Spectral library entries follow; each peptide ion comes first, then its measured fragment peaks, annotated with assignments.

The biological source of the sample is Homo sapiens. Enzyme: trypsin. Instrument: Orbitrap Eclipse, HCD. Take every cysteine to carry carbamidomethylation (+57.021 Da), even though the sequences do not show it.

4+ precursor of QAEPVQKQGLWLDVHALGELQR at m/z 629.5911
110.07	29	immonium H
120.08	47	?
129.10	31	?
136.08	17	?
155.08	28	?
159.09	24	immonium W
169.13	25	?
172.11	16	a2
175.12	15	y1
182.09	13	b2-H2O
183.08	20	b2-NH3
200.10	17	b2
240.13	16	?
301.19	29	?
311.14	24	b3-H2O
312.12	11	b3-NH3
325.19	24	internal PVQ
329.15	15	b3
409.22	11	?
416.26	12	y3
462.26	53	y8(2+)
473.92	14	?
507.26	20	b5-H2O
511.79	66	y9(2+)
547.56	20	y19(4+)
547.81	18	y19(4+) iso1
569.31	21	y10(2+)
571.31	23	?
583.32	11	?
602.33	62	y5
621.34	11	?
625.09	21	precursor-H2O(4+)
625.34	75	precursor-NH3(4+)
625.59	48	precursor-NH3(4+) iso1
635.32	26	b6-H2O
651.35	16	?
658.37	13	?
658.70	22	?
697.39	11	y18(3+)
710.38	11	y12-NH3(2+)
715.41	96	y6
718.89	57	y12(2+)
724.40	12	?
729.74	60	y19(3+)
738.39	13	b20(3+)
738.89	24	?
763.42	11	b7-H2O
766.75	19	?
771.93	16	?
786.45	100	y7
788.44	12	?
803.95	28	y14(2+)
804.44	39	y14(2+) iso1
821.47	12	?
821.97	13	?
836.39	13	?
859.46	26	y15-NH3(2+)
867.98	17	y15(2+)
923.51	48	y8
932.02	22	y16(2+)
949.47	12	b9-NH3
996.05	11	y17(2+)
1137.60	24	y10
1165.64	17	?
Conf.: 0.99

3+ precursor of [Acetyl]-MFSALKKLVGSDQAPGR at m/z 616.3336
120.08	79	immonium F
129.10	22	?
136.07	12	?
146.06	17	a1
174.06	14	b1
175.12	10	y1
288.13	9	?
312.17	7	y3-NH3
321.13	22	b2
329.19	34	y3
390.15	18	b3-H2O
400.23	26	y4
420.22	15	?
429.72	18	?
461.19	24	b4-H2O
465.24	14	?
479.20	10	b4
509.63	13	y15(3+)
509.96	13	y15(3+) iso1
511.26	8	y5-NH3
516.82	12	?
528.29	30	y5
535.25	14	?
558.65	36	y16(3+)
558.98	45	y16(3+) iso1
564.31	15	y11(2+)
606.28	21	?
610.33	11	precursor-H2O(3+)
621.32	8	?
628.36	25	y12(2+)
630.32	7	?
639.37	16	?
641.44	10	?
643.32	16	y6
645.33	6	?
653.47	9	?
684.90	14	y13(2+)
685.40	15	y13(2+) iso1
693.32	56	?
720.41	24	y14(2+)
729.39	13	?
730.36	21	y7
740.50	12	?
754.93	7	y15-H2O(2+)
763.93	44	y15(2+)
769.88	13	?
770.37	10	?
787.37	100	y8
806.40	26	?
822.92	8	?
826.43	8	?
828.46	7	y16-H2O(2+)
831.45	7	b7-NH3
837.47	40	y16(2+)
848.47	9	b7
858.43	24	?
886.44	38	y9
919.49	7	?
920.49	8	?
927.45	7	?
929.47	47	?
999.52	32	y10
1042.55	21	?
1127.62	19	y11
Conf.: 0.99

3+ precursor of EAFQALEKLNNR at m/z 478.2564
111.05	3	?
120.07	5	?
120.08	100	immonium F
129.10	17	?
136.79	5	?
155.08	23	?
157.13	14	internal AL-CO
165.10	14	?
173.09	10	a2
175.12	5	y1
183.08	10	b2-H2O
185.13	11	internal AL
201.09	7	b2
240.13	10	internal EK-H2O
258.15	4	internal EK
259.11	6	?
276.08	4	?
276.13	31	internal FQ
302.15	6	?
313.18	6	?
314.18	10	y5-NH3(2+)
322.70	21	y5(2+)
330.14	6	b3-H2O
347.17	18	internal AFQ
356.54	9	?
378.21	20	y6-H2O(2+)
387.22	14	y6(2+)
403.21	25	y3
443.76	36	y7(2+)
454.34	5	?
470.77	7	y8-NH3(2+)
516.29	43	y4
534.30	23	y9-H2O(2+)
534.80	81	y9-NH3(2+)
543.31	13	y9(2+)
543.81	13	y9(2+) iso1
556.08	5	?
599.32	13	?
616.84	27	y10(2+)
644.38	36	y5
773.43	34	y6
886.51	18	y7
892.65	5	?
957.55	13	y8
1094.20	6	?
Conf.: 0.99